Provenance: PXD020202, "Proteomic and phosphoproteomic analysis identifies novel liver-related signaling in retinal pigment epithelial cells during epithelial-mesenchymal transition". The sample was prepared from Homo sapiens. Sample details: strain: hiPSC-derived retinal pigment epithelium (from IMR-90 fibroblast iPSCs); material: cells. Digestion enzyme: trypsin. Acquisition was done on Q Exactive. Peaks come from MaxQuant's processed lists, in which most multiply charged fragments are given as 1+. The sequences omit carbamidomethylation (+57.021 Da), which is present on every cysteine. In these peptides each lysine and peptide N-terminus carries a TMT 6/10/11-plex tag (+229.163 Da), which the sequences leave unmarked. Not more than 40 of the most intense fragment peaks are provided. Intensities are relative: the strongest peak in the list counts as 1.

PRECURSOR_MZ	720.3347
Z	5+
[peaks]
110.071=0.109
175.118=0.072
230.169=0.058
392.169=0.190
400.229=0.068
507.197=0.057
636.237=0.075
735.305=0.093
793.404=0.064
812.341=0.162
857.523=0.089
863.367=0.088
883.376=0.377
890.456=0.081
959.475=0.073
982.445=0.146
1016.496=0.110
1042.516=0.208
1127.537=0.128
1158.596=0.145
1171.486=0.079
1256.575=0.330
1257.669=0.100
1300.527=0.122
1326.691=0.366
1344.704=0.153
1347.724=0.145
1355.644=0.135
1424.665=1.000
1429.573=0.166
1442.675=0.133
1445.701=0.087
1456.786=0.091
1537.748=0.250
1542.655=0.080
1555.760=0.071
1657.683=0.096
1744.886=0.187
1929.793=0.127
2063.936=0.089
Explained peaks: 175.118 y1 | 392.169 y3 | 507.197 y4 | 636.237 y5 | 735.305 y6 | 863.367 y7 | 1171.486 y10 | 1300.527 y11 | 1429.573 y12 | 1542.655 y13 | 1657.683 y14 | 1929.793 y17 | 1127.537 b5 | 1256.575 b6 | 1355.644 b7 | 1442.675 b8 | 1555.760 b9 | 1158.596 b6-H3PO4 | 1257.669 b7-H3PO4 | 1344.704 b8-H3PO4 | 1424.665 b8-H2O | 1537.748 b9-H2O | 110.071 H immonium | 230.169 intact tag
Assignment: KDS[+79.9663]EEEVSLLGSQDIEEGNHQVEDGCR (confident)
Modified residues: phosphorylation on S3
Theoretical neutral mass: 3596.6344 Da
Precursor error: +0.8 ppm
Bonds covered: 17 of 26
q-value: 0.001
Organism: Homo sapiens
Precursor neutral mass: 3596.637 Da
Residues the ladder does not order: K1-E5, G11-Q13, G18-H20, G25-C26